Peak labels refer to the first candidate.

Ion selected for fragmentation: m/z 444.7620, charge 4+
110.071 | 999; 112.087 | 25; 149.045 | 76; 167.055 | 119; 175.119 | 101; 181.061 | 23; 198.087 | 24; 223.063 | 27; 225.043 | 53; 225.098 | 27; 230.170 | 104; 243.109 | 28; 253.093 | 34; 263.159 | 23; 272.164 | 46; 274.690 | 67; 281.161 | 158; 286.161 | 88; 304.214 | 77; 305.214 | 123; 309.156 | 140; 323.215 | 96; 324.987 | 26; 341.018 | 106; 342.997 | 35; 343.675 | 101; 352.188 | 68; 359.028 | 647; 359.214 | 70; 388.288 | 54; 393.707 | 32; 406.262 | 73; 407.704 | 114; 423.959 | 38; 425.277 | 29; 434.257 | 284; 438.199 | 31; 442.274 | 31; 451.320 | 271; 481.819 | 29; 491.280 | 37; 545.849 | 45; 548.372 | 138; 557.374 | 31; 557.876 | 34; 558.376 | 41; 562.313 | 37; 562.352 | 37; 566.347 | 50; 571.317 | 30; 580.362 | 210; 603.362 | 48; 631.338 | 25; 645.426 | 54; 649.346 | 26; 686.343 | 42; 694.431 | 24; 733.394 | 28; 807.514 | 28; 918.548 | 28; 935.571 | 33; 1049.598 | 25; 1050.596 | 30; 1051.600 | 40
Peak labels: 175.12: y1 | 304.21: y2++ | 425.28: y4++ | 481.82: y5++ | 545.85: y6++ | 603.36: y7++ | 434.26: b1 | 571.32: b2 | 286.16: b2++ | 686.34: b3 | 343.68: b3++ | 407.70: b4++ | 406.26: a1 | 110.07: immonium H | 112.09: immonium R-NH3 | 305.21: intact tag
Match: [TMTpro]-EHDQLIEK[TMTpro]R (confidence 0.99)
Modifications: a TMTpro tag on the N-terminus and a TMTpro tag on K8
Theoretical neutral mass: 1775.0187 Da
Precursor error: +0.1 ppm
Intensity explained: 39%
Bond coverage: 7 of 8
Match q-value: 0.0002
Order taken from the database: I6-E7

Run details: The biological source of the sample is Homo sapiens. Proteolytic enzyme: trypsin. Tandem mass spectra were obtained on Orbitrap Exploris 480 by means of HCD fragmentation.